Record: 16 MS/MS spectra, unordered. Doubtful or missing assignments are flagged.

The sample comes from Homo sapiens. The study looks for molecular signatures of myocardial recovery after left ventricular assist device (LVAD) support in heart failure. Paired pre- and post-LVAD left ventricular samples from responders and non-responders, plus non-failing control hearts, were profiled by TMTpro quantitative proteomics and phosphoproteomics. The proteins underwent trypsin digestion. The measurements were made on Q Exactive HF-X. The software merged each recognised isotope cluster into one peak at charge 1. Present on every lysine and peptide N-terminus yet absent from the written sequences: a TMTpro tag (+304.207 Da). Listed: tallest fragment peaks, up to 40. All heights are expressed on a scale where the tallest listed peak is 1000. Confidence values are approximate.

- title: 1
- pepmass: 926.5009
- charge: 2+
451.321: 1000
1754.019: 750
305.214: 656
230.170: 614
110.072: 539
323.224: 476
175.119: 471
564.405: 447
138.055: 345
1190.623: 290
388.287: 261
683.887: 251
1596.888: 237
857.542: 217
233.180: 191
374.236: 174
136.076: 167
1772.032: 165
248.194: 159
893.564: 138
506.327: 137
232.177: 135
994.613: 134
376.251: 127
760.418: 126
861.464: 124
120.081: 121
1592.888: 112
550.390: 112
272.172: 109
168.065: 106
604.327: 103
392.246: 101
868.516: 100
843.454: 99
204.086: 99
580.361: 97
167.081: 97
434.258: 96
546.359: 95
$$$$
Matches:
  ST(ph)Q(deam)GVTLTDLK (0.60)
Peak annotations:
whole tag	305.214
b1	392.246
y1	451.321
y2	564.405
b3-98	604.327
b5-98	760.418
b6-98	861.464
y5	893.564
y6	994.613
b9-98	1190.623

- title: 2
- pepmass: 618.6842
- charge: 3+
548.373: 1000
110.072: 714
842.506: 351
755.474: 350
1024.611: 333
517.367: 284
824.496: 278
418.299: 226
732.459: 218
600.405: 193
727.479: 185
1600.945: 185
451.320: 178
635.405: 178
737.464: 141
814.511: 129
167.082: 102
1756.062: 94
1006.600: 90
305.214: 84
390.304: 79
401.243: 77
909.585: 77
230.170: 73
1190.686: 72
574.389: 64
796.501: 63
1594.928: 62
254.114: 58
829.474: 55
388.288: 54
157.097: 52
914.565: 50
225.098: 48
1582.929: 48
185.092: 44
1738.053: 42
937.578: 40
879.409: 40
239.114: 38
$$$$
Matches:
  IVTHSLS(ph)PSPK (0.99)
Mods: phosphorylation on S7
Theoretical neutral mass: 1853.0309 Da
Protein match: Muscular LMNA-interacting protein (MLIP, Q5VWP3)
Peak annotations:
immonium H	110.072
int PS-28	157.097
int PS-18	167.082
int PS	185.092
int HS	225.098
int TH	239.114
whole tag	305.214
a1	390.304
y5-98^2	401.243
b1	418.299
y1	451.320
b2	517.367
y2	548.373
b3-18	600.405
y3	635.405
a4	727.479
y4	732.459
b4-18	737.464
b4	755.474
a5	814.511
b5-18	824.496
b5	842.506
y6-98	914.565
b6-18	937.578
b7-98	1024.611

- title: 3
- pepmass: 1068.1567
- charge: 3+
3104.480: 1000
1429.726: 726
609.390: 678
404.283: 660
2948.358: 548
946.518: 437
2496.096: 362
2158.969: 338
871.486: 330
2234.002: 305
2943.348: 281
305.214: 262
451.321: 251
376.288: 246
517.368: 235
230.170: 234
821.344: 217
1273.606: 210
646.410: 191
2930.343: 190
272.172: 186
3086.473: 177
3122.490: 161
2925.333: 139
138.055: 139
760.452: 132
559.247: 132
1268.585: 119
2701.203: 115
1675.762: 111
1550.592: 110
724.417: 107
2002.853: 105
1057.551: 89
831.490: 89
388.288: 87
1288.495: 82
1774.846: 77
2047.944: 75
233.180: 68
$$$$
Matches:
  VIENADGSEEETDT(ph)RDADFN(deam)GTK (0.90)
Mods: phosphorylation on T14 and deamidation on N20
Theoretical neutral mass: 3201.4484 Da
Protein match: Myosin-11 (MYH11, P35749)
Peak annotations:
whole tag	305.214
a1	376.288
b1	404.283
y1	451.321
b2	517.368
y3	609.390
b3	646.410
y4	724.417
b4	760.452
b5	831.490
y5	871.486
b6	946.518
y7	1057.551
b13-18	1675.762
b16-98	2047.944
y17-98	2158.969
b18-98	2234.002
b20-98	2496.096
y22-98	2701.203

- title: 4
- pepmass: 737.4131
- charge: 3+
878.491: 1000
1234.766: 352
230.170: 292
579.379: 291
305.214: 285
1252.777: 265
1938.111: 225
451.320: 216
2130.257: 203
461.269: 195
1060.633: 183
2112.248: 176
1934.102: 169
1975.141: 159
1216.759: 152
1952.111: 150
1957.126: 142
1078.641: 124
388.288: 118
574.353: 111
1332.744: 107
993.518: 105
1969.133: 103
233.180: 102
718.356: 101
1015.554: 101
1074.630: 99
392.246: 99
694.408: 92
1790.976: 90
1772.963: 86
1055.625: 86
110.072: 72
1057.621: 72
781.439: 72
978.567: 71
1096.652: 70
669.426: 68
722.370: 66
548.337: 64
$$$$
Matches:
  SSIIKDPS(ph)N(deam)QK (0.55)
Peak annotations:
whole tag	305.214
b1	392.246
y1	451.320
b2-18	461.269
b3-18	574.353
y2	579.379
y3	694.408
b6-18	1234.766
b6	1252.777

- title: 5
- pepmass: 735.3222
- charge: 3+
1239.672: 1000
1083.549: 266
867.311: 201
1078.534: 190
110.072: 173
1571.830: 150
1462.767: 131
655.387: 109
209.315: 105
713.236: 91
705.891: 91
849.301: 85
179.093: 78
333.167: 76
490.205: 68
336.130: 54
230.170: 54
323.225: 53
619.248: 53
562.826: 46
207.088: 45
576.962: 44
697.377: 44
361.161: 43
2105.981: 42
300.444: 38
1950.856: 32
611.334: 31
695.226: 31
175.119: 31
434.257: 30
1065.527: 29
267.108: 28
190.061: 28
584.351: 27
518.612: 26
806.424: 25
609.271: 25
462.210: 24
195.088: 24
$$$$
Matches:
  EKEEDPGS(ph)HEEDD (0.85)
Mods: phosphorylation on S8
Theoretical neutral mass: 2202.9451 Da
Protein match: Sarcoplasmic reticulum histidine-rich calcium-binding protein (HRC, P23327)
Peptide ends: one end was not made by the enzyme
Peak annotations:
immonium H	110.072
int HE	267.108
b1	434.257
b4^2	562.826
b5-18^2	611.334
b7^2	697.377
y6-98	713.236
int KEED	806.424
y8-98	867.311
b5	1239.672
b8-98	1462.767

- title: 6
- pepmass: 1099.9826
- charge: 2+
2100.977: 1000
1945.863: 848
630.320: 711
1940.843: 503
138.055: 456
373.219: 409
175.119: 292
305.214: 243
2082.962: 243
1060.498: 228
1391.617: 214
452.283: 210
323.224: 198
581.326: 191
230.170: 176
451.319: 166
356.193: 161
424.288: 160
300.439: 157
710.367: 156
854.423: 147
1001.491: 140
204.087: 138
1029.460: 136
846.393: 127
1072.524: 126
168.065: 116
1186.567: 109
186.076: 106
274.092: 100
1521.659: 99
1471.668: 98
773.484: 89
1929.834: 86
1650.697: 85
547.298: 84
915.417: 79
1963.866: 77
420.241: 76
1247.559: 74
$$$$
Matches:
  FEEGSFANS(ph)TDQEPTR (0.95)
Mods: phosphorylation on S9
Theoretical neutral mass: 2197.9490 Da
Protein match: Xin actin-binding repeat-containing protein 1 (XIRP1, Q702N8)
Peak annotations:
y1	175.119
whole tag	305.214
y3-17	356.193
y3	373.219
a1	424.288
b1	452.283
b2	581.326
y5	630.320
b3	710.367
y7	846.393
b5	854.423
y8-98	915.417
b6	1001.491
y9-98	1029.460
b7	1072.524
b8	1186.567
y11-98	1247.559
y13-98	1391.617
b11-98	1471.668

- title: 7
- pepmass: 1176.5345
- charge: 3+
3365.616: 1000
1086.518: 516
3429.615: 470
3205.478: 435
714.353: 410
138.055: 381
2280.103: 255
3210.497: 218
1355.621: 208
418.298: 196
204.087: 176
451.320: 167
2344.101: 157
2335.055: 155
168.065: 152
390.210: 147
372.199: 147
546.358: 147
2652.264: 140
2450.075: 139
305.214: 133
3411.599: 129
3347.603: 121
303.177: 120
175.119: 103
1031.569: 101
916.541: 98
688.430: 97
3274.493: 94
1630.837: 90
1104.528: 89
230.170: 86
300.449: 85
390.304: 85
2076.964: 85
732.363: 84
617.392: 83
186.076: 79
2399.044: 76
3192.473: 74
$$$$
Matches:
  LQAALDDEEAGGRPAM(ox)EPGN(deam)GSLDLGGDS(ph)AGR (0.90)
Mods: oxidation on M16, deamidation on N20 and phosphorylation on S29
Theoretical neutral mass: 3526.5844 Da
Protein match: Heterogeneous nuclear ribonucleoprotein U (HNRNPU, Q00839)
Peak annotations:
y1	175.119
y3	303.177
whole tag	305.214
y4-98	372.199
a1	390.304
b1	418.298
b2	546.358
b3	617.392
b4	688.430
y8-98	714.353
b6	916.541
b7	1031.569
y15-98	1355.621
b13	1630.837
b20-64	2280.103
b20	2344.101
y25-98	2399.044
b24-64	2652.264

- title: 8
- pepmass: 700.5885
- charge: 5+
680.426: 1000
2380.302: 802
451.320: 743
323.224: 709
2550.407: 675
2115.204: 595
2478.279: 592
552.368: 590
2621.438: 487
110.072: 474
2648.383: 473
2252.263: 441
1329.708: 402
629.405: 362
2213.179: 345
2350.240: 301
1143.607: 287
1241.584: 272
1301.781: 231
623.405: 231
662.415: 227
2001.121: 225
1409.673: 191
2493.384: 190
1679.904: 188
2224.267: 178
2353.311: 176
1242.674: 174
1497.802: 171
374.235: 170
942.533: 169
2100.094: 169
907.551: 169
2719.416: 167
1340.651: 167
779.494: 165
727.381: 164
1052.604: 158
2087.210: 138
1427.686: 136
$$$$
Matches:
  VERSVRPTDSNVSPAISIHEIGAVGATK (0.90)
Mods: only the fixed ones
Theoretical neutral mass: 3497.9451 Da
Protein match: Phosphorylase b kinase regulatory subunit alpha, skeletal muscle isoform (PHKA1, P46020)
Peptide ends: one end was not made by the enzyme
Peak annotations:
immonium H	110.072
y1	451.320
y2	552.368
y3	623.405
y4-18	662.415
y4	680.426
y5	779.494
y7	907.551

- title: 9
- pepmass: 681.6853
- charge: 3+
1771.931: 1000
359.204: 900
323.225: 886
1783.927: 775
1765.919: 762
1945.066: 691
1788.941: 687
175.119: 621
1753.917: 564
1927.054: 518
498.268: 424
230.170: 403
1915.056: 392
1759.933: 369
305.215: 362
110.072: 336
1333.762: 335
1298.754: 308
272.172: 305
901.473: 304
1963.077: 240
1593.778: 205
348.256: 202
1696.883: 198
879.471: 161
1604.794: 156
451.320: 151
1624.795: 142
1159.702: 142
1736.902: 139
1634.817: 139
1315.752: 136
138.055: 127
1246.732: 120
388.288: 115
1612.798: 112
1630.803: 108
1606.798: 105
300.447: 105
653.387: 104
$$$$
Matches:
  KSFTSSSPSS(ph)PSR (0.60)
  KSFTSSSPS(ph)SPSR (0.10)
The site of the modification is ambiguous.
Peak annotations (top candidate):
y1	175.119
whole tag	305.215
y3	359.204
b5	1159.702
b6	1246.732
b7-18	1315.752
b7	1333.762

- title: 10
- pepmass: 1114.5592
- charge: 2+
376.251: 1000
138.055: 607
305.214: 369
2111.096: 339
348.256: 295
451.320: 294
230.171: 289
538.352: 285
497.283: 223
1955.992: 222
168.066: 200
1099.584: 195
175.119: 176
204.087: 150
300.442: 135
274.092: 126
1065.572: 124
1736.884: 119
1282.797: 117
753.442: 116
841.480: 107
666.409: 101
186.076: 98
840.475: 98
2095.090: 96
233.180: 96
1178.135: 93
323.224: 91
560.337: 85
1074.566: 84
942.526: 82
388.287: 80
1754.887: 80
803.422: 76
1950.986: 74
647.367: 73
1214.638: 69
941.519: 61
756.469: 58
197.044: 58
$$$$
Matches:
  APSSS(ph)SLNSATSSQSK isolated at M+1 (0.55)
  APSSSS(ph)LNSATSSQSK isolated at M+1 (0.30)
  APSSS(ph)SLN(deam)SATSSQSK (0.10)
Protein match: DnaJ homolog subfamily C member 21 (DNAJC21, Q5F1R6)
Peak annotations (top candidate):
whole tag	305.214
a1	348.256
b1	376.251
y1	451.320
y2	538.352
b3	560.337
b4	647.367
y3	666.409
y4	753.442
b6-98	803.422
y5	840.475
y5 isotope	841.480
y6	941.519
y6 isotope	942.526
y8	1099.584

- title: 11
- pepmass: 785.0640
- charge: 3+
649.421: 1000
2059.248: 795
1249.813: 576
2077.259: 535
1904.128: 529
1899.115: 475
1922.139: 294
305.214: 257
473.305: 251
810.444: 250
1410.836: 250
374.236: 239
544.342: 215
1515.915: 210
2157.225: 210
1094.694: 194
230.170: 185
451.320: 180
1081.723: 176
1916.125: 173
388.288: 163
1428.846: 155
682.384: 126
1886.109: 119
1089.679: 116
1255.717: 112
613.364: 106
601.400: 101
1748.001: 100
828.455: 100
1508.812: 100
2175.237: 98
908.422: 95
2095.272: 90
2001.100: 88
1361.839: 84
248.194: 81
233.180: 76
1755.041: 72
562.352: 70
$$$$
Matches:
  S(ph)VAS(ph)S(ph)QPAKPTK (0.98)
Mods: phosphorylation on S1, phosphorylation on S4 and phosphorylation on S5
Theoretical neutral mass: 2352.1714 Da
Protein match: Tight junction protein 1 (TJP1, Q07157)
Peak annotations:
whole tag	305.214
y1	451.320
b2-98	473.305
b3-98	544.342
int PAK	601.400
y3	649.421
y4	1081.723
y6	1249.813

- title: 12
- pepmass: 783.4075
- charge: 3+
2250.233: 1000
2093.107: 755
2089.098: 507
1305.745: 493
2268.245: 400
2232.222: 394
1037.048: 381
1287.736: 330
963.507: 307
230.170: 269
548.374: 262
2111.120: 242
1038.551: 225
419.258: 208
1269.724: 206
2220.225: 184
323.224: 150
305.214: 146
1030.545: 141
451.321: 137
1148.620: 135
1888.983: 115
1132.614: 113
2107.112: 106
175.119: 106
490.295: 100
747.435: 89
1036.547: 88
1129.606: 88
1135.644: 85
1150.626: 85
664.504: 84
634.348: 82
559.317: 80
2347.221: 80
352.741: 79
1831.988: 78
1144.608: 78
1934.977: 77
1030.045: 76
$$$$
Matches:
  NASGLTN(deam)GLS(ph)SQERPK (0.90)
Mods: deamidation on N7 and phosphorylation on S10
Theoretical neutral mass: 2347.2030 Da
Protein match: Pleckstrin homology domain-containing family A member 6 (PLEKHA6, Q9Y2H5)
Peak annotations:
whole tag	305.214
y3^2	352.741
b1	419.258
y1	451.321
b2	490.295
y2	548.374
b3-18	559.317
b4	634.348
b5	747.435
b7	963.507
y9-98	1287.736
y15-98	1831.988

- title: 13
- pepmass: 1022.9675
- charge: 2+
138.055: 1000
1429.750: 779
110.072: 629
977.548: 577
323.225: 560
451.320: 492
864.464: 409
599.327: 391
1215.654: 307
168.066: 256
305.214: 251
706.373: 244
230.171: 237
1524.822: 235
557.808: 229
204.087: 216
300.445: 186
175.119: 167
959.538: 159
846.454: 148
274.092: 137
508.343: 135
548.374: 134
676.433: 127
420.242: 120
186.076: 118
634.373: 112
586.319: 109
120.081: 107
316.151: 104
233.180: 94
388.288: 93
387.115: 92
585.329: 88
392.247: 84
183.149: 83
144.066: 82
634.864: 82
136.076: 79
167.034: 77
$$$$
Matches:
  SLEETLHTVDLS(ph)SDD (0.60)
  SLEETLHTVDLSS(ph)DD (0.25)
  SLEETLHT(ph)VDLSSDD (0.15)
The site of the modification is ambiguous.
Protein match: Caveolae-associated protein 2 (CAVIN2, O95810)
Peak annotations (top candidate):
immonium H	110.072
whole tag	305.214
int TVD	316.151
b1	392.247
b7^2	557.808
b8-18^2	599.327
b3	634.373
b10-18^2	706.373
b5-18	846.454
b5	864.464
b6-18	959.538
b6	977.548
b8	1215.654
b10	1429.750
b11-18	1524.822

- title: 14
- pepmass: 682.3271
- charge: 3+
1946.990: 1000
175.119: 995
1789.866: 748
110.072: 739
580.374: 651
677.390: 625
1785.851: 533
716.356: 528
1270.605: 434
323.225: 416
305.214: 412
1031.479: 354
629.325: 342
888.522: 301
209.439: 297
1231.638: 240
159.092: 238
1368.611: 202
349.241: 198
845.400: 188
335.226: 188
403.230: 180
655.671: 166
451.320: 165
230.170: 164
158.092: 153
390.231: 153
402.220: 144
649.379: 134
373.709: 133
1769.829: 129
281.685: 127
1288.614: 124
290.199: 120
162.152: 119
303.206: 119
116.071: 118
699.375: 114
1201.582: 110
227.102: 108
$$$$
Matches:
  T(ph)RN(deam)SGIWESPELDR (0.90)
Mods: phosphorylation on T1 and deamidation on N3
Theoretical neutral mass: 2043.9587 Da
Protein match: Rho guanine nucleotide exchange factor 11 (ARHGEF11, O15085)
Peak annotations:
y1-17	158.092
immonium W	159.092
y1	175.119
whole tag	305.214
b4-98^2	373.709
b5-98^2	402.220
y3	403.230
y5	629.325
y6	716.356
y7	845.400
y8	1031.479
y10	1201.582
b8-98	1231.638
y11-18	1270.605
y11	1288.614

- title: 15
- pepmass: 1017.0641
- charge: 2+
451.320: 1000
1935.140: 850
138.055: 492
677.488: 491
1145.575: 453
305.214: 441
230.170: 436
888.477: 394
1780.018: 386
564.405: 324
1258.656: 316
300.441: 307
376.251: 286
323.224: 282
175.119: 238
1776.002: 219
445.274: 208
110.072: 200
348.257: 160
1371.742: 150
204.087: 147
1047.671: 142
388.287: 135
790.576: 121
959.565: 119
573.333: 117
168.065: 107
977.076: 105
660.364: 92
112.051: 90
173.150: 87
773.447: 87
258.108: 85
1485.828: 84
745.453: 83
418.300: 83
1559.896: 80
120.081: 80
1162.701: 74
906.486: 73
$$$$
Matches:
  AS(ph)QSLDQEILLK (0.85)
  ASQS(ph)LDQEILLK (0.15)
The site of the modification is ambiguous.
Mods: phosphorylation on S2
Theoretical neutral mass: 2032.1103 Da
Protein match: Bcl-2-like protein 13 (BCL2L13, Q9BXK5)
Peptide ends: one end was not made by the enzyme
Peak annotations (top candidate):
int QE	258.108
whole tag	305.214
a1	348.257
b1	376.251
b2-98	445.274
y1	451.320
y2	564.405
b3-98	573.333
b4-98	660.364
y3	677.488
b5-98	773.447
y4	790.576
b6-98	888.477
y6	1047.671
b8-98	1145.575
y7	1162.701
b9-98	1258.656
b10-98	1371.742
y11-98	1559.896

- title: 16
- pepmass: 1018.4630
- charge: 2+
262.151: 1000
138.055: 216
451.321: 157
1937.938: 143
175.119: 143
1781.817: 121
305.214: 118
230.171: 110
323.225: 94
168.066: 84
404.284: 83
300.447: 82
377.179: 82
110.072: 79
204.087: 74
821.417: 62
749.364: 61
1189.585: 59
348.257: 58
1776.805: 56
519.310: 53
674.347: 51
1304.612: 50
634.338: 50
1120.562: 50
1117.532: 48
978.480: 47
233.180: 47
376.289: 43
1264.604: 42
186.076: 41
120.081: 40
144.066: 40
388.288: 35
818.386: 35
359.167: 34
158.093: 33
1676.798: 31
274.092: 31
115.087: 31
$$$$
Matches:
  VDDDSLGEFPVT(ph)N(deam)SR (0.55)
Peak annotations:
immonium F	120.081
y1-17	158.093
y1	175.119
y2	262.151
whole tag	305.214
y3-18	359.167
a1	376.289
y3	377.179
b1	404.284
b2	519.310
b3	634.338
b4	749.364
b5-18	818.386
b8-18	1117.532
y11-98	1189.585
b9-18	1264.604
y12-98	1304.612
b13-98	1676.798